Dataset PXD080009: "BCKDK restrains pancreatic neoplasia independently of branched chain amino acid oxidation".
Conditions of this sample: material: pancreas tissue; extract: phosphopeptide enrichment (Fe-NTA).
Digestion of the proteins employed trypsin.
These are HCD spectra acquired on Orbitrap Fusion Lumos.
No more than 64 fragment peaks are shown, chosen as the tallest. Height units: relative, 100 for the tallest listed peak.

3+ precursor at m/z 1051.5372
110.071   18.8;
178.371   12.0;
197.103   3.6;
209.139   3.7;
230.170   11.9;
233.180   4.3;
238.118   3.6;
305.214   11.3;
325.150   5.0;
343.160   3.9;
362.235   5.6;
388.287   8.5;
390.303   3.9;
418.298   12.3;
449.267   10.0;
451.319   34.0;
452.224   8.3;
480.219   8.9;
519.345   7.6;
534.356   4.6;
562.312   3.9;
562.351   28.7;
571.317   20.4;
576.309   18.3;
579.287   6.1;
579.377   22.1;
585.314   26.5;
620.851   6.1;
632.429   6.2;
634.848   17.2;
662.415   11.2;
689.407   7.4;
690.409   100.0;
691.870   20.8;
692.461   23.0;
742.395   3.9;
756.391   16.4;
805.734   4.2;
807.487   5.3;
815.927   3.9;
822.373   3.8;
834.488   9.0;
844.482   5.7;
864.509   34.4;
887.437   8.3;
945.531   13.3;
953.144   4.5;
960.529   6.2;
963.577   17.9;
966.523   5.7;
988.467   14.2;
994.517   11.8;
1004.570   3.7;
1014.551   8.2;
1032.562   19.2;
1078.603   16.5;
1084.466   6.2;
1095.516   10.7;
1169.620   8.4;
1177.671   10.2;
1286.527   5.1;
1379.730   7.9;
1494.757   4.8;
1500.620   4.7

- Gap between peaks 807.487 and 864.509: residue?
  The separation is 57.022, consistent with glycine (G) at residue mass 57.021.

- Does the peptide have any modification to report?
  Yes, this peptide carries a TMTpro tag on the N-terminus and a TMTpro tag on K24.

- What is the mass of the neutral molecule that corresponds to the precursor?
  Evaluating 3 × (m/z − 1.00728) gives 3151.590 Da.

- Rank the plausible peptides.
  1. [+304.2071]-GSLQPGTSHVNEFDSDVDVGDLQK[+304.2071] (near certain, 99%)

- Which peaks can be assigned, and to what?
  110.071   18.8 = immonium H;
178.371   12.0 = unassigned;
197.103   3.6 = unassigned;
209.139   3.7 = unassigned;
230.170   11.9 = unassigned;
233.180   4.3 = unassigned;
238.118   3.6 = unassigned;
305.214   11.3 = cleaved tag;
325.150   5.0 = internal VNE-H2O;
343.160   3.9 = internal VNE;
362.235   5.6 = b1;
388.287   8.5 = unassigned;
390.303   3.9 = unassigned;
418.298   12.3 = unassigned;
449.267   10.0 = b2;
451.319   34.0 = y1;
452.224   8.3 = unassigned;
480.219   8.9 = internal HVNE;
519.345   7.6 = unassigned;
534.356   4.6 = a3;
562.312   3.9 = unassigned;
562.351   28.7 = b3;
571.317   20.4 = unassigned;
576.309   18.3 = b9-H2O(2+);
579.287   6.1 = internal PGTSHV;
579.377   22.1 = y2;
585.314   26.5 = b9(2+);
620.851   6.1 = unassigned;
632.429   6.2 = unassigned;
634.848   17.2 = b10(2+);
662.415   11.2 = a4;
689.407   7.4 = unassigned;
690.409   100.0 = b4;
691.870   20.8 = b11(2+);
692.461   23.0 = y3;
742.395   3.9 = unassigned;
756.391   16.4 = b12(2+);
805.734   4.2 = unassigned;
807.487   5.3 = y4;
815.927   3.9 = unassigned;
822.373   3.8 = unassigned;
834.488   9.0 = unassigned;
844.482   5.7 = b6;
864.509   34.4 = y5;
887.437   8.3 = b14(2+);
945.531   13.3 = b7;
953.144   4.5 = unassigned;
960.529   6.2 = unassigned;
963.577   17.9 = y6;
966.523   5.7 = unassigned;
988.467   14.2 = b16(2+);
994.517   11.8 = unassigned;
1004.570   3.7 = a8;
1014.551   8.2 = b8-H2O;
1032.562   19.2 = b8;
1078.603   16.5 = y7;
1084.466   6.2 = unassigned;
1095.516   10.7 = b18(2+);
1169.620   8.4 = b9;
1177.671   10.2 = y8;
1286.527   5.1 = unassigned;
1379.730   7.9 = y10;
1494.757   4.8 = y11;
1500.620   4.7 = unassigned

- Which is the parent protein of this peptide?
  Pancreatic triacylglycerol lipase (Pnlip, Q6P8U6), residues 391 to 414.

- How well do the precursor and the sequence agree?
  Taking 1051.5379 as the calculated m/z, the error equals -0.7 ppm.

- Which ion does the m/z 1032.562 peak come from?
  m/z 1032.562: b8, the first 8 residues (GSLQPGTS), charge 1+.

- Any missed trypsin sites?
  None were missed.